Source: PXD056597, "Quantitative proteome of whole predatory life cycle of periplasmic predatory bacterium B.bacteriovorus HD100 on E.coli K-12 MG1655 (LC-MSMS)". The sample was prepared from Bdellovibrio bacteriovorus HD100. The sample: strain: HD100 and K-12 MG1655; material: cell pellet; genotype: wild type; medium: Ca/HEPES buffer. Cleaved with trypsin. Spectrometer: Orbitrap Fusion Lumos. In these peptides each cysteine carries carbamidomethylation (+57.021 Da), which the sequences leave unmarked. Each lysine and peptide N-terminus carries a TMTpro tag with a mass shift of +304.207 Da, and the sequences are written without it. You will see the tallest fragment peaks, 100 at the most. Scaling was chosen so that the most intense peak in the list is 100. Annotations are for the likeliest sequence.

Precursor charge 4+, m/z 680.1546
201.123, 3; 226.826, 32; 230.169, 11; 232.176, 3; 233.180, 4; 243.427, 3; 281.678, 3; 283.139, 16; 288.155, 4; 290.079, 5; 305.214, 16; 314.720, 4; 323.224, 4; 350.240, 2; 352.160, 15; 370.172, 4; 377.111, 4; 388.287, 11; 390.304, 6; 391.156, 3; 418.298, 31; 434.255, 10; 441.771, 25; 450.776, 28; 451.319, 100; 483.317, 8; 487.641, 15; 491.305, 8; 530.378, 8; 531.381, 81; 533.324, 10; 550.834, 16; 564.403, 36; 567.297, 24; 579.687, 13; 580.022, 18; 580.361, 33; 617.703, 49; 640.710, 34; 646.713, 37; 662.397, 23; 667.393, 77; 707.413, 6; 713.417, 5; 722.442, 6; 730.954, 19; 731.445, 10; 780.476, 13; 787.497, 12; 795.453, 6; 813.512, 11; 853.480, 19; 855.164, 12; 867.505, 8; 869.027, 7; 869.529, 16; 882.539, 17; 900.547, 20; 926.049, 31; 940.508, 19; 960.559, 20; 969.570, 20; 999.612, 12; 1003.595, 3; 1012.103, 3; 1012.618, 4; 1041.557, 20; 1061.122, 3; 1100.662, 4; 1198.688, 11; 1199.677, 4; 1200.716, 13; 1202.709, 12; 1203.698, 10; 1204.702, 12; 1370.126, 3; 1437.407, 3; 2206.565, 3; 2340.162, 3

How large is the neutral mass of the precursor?
First m/z − 1.00728, then × 4: 2716.589 Da.

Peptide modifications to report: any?
Modifications to report: none.

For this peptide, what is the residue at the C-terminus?
Lysine, written K.

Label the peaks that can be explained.
ion	m/z
y1	451.319
y2	580.361
y3	667.393
y4	780.476
y5	867.505
y5^2	434.255
b1	418.298
b3^2	483.317
b7^2	730.954
b7^3	487.641
b8^2	787.497
b9^2	869.027
b9^3	579.687
b10^2	926.049
b10^3	617.703
b11^2	969.570
b11^3	646.713
b13^3	713.417
y2-H2O^2	281.678
b7-NH3^2	722.442
b11-H2O^2	960.559
b13-NH3^2	1061.122
a1	390.304
int. SL	201.123
int. SLS	288.155
cleaved tag	305.214
b9^3 13C	580.022

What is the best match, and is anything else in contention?
1) LKDRPLEIYNSLSEK | 98%

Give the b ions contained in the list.
b1, b3, b7, b8, b9, b10, b11 and b13.

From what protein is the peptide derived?
Putative soluble lytic transglycosylase (mltE, Q6MNV6), residues 277 to 291.

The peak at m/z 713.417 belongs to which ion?
The ion b13^3 accounts for m/z 713.417: the first 13 residues (LKDRPLEIYNSLS), charge 3+.